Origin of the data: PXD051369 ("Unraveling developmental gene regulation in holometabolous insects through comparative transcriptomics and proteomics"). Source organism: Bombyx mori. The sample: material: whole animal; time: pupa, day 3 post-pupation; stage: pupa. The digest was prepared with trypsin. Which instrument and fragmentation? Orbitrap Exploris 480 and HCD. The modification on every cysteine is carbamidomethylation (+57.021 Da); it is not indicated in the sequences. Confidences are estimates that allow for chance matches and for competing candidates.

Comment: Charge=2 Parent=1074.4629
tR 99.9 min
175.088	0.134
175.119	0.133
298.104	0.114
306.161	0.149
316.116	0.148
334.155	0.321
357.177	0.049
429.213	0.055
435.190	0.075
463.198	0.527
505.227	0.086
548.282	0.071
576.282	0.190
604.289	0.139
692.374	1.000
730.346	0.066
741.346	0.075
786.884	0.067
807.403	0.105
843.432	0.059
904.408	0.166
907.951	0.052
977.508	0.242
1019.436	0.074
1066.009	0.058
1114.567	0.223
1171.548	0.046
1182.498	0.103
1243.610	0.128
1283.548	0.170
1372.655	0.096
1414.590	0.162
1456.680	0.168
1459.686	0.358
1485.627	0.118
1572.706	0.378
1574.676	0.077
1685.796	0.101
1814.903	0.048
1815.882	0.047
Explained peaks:
  1283.548 y10
  904.408 y7
  1414.590 y11
  316.116 b3
  604.289 y5
  175.119 y1
  1485.627 y12
  298.104 b3-H2O
  1182.498 y9
  741.346 y6
  1019.436 y8
Peptide: EADFLSAMTYDYHGGWER
ID confidence: 0.99
Also possible: none in contention
Modified residues: none; Monoisotopic mass: 2146.9055 Da; Precursor mass error: +2.7 ppm; Intensity explained: 22%; Backbone bonds with an ion: 10 of 17; Precursor neutral mass: 2146.911 Da; Order not shown by the fragments: E1-D3, F4-S6, G14-E17
Likely also present: FWEIISEEHGIDPTGVYR (2+, m/z 1074.53): b2 334.155, b3 463.198, b4 576.282, y6 692.374, y7 807.403, y9 977.508, y10 1114.567, b9 1171.548, y11 1243.610, y12 1372.655, b12 1456.680, y13 1459.686, y16 1814.903